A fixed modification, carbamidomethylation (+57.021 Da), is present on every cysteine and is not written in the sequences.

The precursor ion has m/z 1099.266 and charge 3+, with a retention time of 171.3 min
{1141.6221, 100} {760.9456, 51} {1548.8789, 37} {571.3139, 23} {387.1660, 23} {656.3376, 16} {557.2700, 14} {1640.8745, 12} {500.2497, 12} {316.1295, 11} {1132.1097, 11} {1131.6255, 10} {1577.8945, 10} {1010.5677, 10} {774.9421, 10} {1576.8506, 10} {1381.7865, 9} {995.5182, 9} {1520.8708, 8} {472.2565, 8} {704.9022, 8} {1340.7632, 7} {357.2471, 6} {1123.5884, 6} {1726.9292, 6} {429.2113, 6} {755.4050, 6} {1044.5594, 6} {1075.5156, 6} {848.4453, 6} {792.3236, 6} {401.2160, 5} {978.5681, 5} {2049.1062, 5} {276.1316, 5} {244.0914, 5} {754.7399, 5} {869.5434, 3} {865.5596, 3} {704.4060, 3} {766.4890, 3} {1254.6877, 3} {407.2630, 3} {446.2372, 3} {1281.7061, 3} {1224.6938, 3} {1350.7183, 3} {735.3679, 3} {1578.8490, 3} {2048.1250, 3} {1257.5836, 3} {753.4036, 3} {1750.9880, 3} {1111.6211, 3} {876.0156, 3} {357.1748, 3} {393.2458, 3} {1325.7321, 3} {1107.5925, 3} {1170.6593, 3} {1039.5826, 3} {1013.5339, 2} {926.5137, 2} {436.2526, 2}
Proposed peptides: none found

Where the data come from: The sample was obtained from Mus musculus. Sample conditions: genotype: wild type. The enzyme used for digestion was trypsin. Spectra were recorded on Q Exactive Plus using HCD fragmentation.